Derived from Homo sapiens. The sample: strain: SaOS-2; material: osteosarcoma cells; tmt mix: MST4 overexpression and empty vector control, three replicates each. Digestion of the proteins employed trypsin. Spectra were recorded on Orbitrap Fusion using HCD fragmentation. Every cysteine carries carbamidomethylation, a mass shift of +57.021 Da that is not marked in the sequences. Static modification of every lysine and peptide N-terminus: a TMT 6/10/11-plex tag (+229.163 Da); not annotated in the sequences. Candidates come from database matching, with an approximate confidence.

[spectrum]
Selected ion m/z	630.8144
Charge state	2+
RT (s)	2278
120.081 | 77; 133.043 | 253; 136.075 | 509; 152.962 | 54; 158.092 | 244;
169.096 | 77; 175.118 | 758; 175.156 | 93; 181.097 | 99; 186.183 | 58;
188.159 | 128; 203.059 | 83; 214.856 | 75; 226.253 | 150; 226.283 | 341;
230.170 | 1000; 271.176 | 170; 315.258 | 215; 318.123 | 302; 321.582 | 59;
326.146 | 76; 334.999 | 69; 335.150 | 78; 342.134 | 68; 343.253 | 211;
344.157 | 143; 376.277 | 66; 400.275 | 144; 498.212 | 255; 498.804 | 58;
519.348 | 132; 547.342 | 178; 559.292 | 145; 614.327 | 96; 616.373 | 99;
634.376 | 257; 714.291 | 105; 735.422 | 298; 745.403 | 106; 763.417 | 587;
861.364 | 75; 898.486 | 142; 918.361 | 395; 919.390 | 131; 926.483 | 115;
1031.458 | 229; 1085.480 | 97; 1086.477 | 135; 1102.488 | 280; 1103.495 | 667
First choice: LGFSEYCR 99%
Modified residues: only the fixed ones | Chemical formula: C53[13C]4H86N13[15N]O16S | Mass error: -2.3 ppm | Backbone bonds with an ion: 7 of 7 | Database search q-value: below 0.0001 | Protein: DNA replication licensing factor MCM6 (MCM6, Q14566) | Residues: 715-722 | Protein's organism: Homo sapiens | Order not shown by the fragments: none
Marked peaks: y1+ (175.118) | y2+ (335.150) | y3+ (498.212) | y5+ (714.291) | y6+ (861.364) | y7+ (918.361) | b1+ (343.253) | b2+ (400.275) | b3+ (547.342) | b4+ (634.376) | b5+ (763.417) | b6+ (926.483) | y1-NH3+ (158.092) | y2-NH3+ (318.123) | b4-H2O+ (616.373) | b5-H2O+ (745.403) | a1+ (315.258) | a3+ (519.348) | a5+ (735.422) | a6+ (898.486) | imm. F (120.081) | imm. C(cam) (133.043) | imm. Y (136.075) | intact tag (230.170)